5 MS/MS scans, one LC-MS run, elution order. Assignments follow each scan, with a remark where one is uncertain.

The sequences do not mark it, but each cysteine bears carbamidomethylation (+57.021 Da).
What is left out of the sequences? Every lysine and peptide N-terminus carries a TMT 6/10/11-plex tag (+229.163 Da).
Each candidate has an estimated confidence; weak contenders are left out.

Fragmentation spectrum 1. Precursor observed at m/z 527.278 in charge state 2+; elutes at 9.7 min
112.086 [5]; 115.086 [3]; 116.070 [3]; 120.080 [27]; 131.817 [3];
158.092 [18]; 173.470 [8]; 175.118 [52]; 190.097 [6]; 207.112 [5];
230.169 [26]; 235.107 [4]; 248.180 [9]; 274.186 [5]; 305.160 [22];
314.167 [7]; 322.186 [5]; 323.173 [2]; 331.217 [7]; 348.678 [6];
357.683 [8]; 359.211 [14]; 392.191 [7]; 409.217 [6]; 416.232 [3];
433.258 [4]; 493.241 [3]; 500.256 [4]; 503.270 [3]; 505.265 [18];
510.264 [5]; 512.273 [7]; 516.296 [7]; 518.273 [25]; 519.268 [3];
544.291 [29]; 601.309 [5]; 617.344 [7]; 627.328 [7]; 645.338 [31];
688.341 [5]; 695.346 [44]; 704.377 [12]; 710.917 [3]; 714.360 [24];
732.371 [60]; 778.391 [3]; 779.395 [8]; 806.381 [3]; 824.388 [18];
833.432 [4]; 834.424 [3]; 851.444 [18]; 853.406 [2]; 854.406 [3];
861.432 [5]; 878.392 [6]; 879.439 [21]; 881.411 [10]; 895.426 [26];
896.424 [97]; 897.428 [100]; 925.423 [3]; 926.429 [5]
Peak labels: b5 = 732.37, y1 = 175.12, b4 = 645.34, b3 = 544.29, Imm-F = 120.08, intact tag = 230.17, precursor-H2O^2+ = 518.27, b5-H2O = 714.36, y2-NH3 = 305.16, b6 = 879.44, a6 = 851.44, y1-NH3 = 158.09, a5 = 704.38, a4 = 617.34, y3-NH3 = 392.19, b4-H2O = 627.33, a3 = 516.30, y3 = 409.22, y2 = 322.19, y4 = 510.26, b6-H2O = 861.43, Imm-R-NH3 = 112.09, y4-NH3 = 493.24
Suggested sequence: GQETSFR
Conf.: possible, 45%
Alternative assignments: something unlisted, possible, 55%

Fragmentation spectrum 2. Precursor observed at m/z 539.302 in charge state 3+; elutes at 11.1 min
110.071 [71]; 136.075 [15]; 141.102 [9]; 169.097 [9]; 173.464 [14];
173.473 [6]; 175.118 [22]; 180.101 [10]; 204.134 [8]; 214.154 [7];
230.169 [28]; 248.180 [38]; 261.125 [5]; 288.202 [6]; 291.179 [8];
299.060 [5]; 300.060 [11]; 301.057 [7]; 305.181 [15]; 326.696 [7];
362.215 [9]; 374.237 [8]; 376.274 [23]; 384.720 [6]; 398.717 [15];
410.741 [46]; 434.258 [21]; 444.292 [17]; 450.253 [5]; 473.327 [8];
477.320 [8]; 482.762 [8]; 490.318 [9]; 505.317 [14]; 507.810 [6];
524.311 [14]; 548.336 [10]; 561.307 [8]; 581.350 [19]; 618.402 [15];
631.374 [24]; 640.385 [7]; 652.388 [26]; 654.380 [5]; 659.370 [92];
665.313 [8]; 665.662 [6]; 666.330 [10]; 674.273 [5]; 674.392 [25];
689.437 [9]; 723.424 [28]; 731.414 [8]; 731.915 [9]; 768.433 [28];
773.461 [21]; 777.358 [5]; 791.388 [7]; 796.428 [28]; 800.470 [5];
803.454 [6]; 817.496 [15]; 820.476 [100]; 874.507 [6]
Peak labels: no assignments
Suggested sequence: no reliable match

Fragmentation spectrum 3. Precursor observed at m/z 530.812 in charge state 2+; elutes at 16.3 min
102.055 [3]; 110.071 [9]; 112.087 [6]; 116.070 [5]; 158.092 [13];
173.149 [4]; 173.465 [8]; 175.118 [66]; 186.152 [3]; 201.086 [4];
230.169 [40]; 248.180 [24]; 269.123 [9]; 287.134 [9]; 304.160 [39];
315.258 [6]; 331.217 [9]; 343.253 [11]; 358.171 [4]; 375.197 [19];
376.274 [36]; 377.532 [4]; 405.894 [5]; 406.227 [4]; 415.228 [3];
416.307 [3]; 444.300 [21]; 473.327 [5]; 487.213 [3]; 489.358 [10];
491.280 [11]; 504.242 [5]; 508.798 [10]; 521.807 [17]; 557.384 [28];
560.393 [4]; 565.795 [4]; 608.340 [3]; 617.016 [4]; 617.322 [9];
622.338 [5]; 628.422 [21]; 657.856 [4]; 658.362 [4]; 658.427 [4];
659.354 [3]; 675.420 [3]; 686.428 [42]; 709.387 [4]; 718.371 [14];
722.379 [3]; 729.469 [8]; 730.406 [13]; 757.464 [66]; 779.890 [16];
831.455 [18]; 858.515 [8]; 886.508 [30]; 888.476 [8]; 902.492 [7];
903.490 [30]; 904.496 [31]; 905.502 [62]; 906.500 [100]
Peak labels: y1 = 175.12, b5 = 757.46, b4 = 686.43, intact tag = 230.17, y2 = 304.16, b6 = 886.51, b3 = 557.38, b2 = 444.30, y3 = 375.20, precursor-H2O^2+ = 521.81, y6 = 730.41, y1-NH3 = 158.09, b1 = 331.22, y5 = 617.32, y2-NH3 = 287.13, a5 = 729.47, a6 = 858.52, Imm-R-NH3 = 112.09, y4 = 504.24, int(EA) = 201.09, a4 = 658.43, y3-NH3 = 358.17, y4-NH3 = 487.21, Imm-E = 102.06, a2 = 416.31
Suggested sequence: TLLEAER
Conf.: likely, 75%
Alternative assignments: LTIAEER, unlikely, 20%

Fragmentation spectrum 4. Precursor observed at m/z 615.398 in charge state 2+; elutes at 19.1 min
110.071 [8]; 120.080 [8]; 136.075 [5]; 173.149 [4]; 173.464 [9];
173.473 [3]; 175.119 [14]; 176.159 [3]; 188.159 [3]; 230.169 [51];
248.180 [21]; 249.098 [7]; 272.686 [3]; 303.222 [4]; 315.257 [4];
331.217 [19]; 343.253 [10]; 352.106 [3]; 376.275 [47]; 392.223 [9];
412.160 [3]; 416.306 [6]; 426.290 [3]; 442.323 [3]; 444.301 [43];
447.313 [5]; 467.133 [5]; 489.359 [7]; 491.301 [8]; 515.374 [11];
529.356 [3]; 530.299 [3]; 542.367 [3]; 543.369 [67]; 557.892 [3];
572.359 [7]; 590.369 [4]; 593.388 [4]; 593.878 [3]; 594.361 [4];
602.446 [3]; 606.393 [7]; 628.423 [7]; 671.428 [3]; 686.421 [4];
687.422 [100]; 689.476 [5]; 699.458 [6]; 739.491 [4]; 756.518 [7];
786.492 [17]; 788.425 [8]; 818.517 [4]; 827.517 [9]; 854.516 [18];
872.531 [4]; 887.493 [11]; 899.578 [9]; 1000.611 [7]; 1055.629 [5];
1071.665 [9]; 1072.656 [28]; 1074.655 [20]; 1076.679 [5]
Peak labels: y4 = 687.42, b3 = 543.37, intact tag = 230.17, y1 = 376.28, b2 = 444.30, b1 = 331.22, b6 = 854.52, y5 = 786.49, a3 = 515.37, y6 = 899.58, y2 = 491.30, precursor-H2O^2+ = 606.39, y3-H2O = 572.36, a2 = 416.31, y3 = 590.37, b5 = 739.49, a1 = 303.22, b2-H2O = 426.29
Suggested sequence: TLVPVDK
Conf.: probable, 95%
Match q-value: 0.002; Protein's organism: Chaetomium thermophilum; Order taken from the database: none
Probable co-eluting peptide: LVSVAQVER/2 at m/z 615.37, with y1 = 175.12, b2 = 442.32, b3 = 529.36, b4 = 628.42, b5 = 699.46, y7 = 788.43, b6 = 827.52, y8 = 887.49, b8 = 1055.63

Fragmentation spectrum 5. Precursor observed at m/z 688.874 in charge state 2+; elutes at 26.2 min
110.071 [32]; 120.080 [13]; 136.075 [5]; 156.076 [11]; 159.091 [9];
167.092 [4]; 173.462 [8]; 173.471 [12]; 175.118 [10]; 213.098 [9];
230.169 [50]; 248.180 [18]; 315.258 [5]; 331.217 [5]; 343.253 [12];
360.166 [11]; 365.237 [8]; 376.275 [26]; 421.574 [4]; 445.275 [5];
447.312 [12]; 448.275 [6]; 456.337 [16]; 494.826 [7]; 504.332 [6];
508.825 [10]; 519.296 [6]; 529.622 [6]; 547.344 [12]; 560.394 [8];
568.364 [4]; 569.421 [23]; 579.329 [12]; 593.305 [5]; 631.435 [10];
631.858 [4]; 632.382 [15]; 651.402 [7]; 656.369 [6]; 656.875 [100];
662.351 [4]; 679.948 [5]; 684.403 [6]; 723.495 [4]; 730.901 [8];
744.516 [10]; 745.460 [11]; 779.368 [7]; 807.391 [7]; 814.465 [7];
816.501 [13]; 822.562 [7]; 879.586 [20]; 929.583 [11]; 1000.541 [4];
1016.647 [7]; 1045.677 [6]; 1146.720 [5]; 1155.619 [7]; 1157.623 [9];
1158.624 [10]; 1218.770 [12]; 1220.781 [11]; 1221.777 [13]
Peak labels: precursor-CH4SO^2+ = 656.88, intact tag = 230.17, y1 = 376.28, Imm-F = 120.08, y2 = 447.31, Imm-W = 159.09, y4 = 651.40, y5 = 814.47, y3 = 504.33, Imm-Y = 136.08, y6 = 1000.54, b3-CH4SO = 662.35
Suggested sequence: M(ox)WYFGAK
Conf.: probable, 90%
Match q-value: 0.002; Protein's organism: Chaetomium thermophilum; Order taken from the database: none

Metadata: The origin of the sample is Thermochaetoides thermophila. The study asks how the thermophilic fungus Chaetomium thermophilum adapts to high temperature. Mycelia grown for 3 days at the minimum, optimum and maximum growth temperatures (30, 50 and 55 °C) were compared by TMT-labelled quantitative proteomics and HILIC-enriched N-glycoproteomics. The sample: strain: CGMCC 3.17990; material: mycelium; medium: CCM medium; time: 3 days growth; temperature: 30, 50 and 55 °C mixed in one TMT set; fraction: 10. The sample was digested using trypsin. Spectra were acquired by HCD fragmentation; the instrument was Q Exactive Plus.